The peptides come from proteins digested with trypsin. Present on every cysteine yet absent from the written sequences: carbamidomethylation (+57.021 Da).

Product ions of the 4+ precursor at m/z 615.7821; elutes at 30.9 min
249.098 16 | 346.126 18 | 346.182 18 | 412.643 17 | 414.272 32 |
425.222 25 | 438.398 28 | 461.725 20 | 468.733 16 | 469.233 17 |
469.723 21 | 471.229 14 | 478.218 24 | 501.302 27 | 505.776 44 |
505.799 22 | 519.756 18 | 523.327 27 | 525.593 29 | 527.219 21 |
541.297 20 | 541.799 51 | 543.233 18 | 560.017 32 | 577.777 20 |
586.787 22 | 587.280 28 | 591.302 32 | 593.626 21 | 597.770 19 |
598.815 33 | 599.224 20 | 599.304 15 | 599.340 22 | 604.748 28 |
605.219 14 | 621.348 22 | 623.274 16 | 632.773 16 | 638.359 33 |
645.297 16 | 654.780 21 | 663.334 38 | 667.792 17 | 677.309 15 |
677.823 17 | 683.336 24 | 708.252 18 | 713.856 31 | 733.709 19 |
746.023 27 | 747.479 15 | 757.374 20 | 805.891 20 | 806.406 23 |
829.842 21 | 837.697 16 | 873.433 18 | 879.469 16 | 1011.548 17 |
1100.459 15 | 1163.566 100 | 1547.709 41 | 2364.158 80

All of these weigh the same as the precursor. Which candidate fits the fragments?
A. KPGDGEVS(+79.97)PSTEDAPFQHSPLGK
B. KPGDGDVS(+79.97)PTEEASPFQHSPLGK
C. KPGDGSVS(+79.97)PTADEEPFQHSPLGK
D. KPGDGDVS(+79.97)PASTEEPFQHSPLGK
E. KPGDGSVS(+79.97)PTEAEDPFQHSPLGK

Option A, KPGDGEVS(+79.97)PSTEDAPFQHSPLGK.

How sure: 99%
Peak assignments: {"346.126": "int. TED", "414.272": "y4", "468.733": "b10-H3PO4^2", "469.233": "b10-H3PO4^2 13C", "501.302": "y5", "505.776": "y9^2", "541.297": "y10^2", "598.815": "y11^2", "638.359": "y6", "663.334": "y12^2", "683.336": "b7", "713.856": "y13^2", "757.374": "y14^2", "805.891": "y15^2"}